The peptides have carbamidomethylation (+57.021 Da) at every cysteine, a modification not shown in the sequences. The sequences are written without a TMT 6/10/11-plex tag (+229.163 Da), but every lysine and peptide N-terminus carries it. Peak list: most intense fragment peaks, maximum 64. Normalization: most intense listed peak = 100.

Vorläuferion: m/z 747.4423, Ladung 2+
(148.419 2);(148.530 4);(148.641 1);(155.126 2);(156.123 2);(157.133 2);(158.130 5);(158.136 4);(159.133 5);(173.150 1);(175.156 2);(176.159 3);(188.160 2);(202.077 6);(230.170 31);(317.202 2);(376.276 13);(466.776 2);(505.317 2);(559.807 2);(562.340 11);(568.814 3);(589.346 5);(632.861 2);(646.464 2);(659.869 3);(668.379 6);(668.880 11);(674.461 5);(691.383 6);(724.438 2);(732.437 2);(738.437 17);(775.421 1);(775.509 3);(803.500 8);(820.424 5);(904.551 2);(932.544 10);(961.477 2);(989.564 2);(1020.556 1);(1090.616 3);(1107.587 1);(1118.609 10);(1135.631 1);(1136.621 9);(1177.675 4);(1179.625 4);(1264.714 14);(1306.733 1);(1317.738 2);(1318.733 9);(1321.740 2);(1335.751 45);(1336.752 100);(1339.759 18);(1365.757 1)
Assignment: SKEEGEK, firm, 99%
Modifications: only the fixed ones; Precursor error: -0.3 ppm; Matched intensity: 34%; Bonds covered: 6 of 6; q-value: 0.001; Protein match: Small ribosomal subunit protein uS2 (rpsB, A0A411DHX8); Location: 235-241; Precursor neutral mass: 1492.870 Da
Fragment matches:
(148.419 2) [n/a];(148.530 4) [n/a];(148.641 1) [n/a];(155.126 2) [n/a];(156.123 2) [n/a];(157.133 2) [n/a];(158.130 5) [n/a];(158.136 4) [n/a];(159.133 5) [n/a];(173.150 1) [n/a];(175.156 2) [n/a];(176.159 3) [n/a];(188.160 2) [n/a];(202.077 6) [n/a];(230.170 31) [intact tag];(317.202 2) [b1];(376.276 13) [y1];(466.776 2) [b4^2+];(505.317 2) [y2];(559.807 2) [b6^2+];(562.340 11) [y3];(568.814 3) [n/a];(589.346 5) [y6^2+];(632.861 2) [n/a];(646.464 2) [a2];(659.869 3) [n/a];(668.379 6) [n/a];(668.880 11) [n/a];(674.461 5) [b2];(691.383 6) [y4];(724.438 2) [n/a];(732.437 2) [n/a];(738.437 17) [precursor-H2O^2+];(775.421 1) [n/a];(775.509 3) [a3];(803.500 8) [b3];(820.424 5) [y5];(904.551 2) [a4];(932.544 10) [b4];(961.477 2) [n/a];(989.564 2) [b5];(1020.556 1) [n/a];(1090.616 3) [a6];(1107.587 1) [n/a];(1118.609 10) [b6];(1135.631 1) [n/a];(1136.621 9) [n/a];(1177.675 4) [y6];(1179.625 4) [n/a];(1264.714 14) [n/a];(1306.733 1) [n/a];(1317.738 2) [n/a];(1318.733 9) [n/a];(1321.740 2) [n/a];(1335.751 45) [n/a];(1336.752 100) [n/a];(1339.759 18) [n/a];(1365.757 1) [n/a]

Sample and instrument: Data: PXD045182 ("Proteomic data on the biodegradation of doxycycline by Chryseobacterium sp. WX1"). Sampled organism(s): Chryseobacterium sp. P567. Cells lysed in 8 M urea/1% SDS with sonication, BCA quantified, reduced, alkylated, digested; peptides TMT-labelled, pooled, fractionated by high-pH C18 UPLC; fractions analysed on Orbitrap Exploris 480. Sample details: strain: WX1; material: cells; time: 24 h; medium: doxycycline degradation medium. Protease for the digest: trypsin. Instrument used: Orbitrap Exploris 480. Fragmentation used: HCD.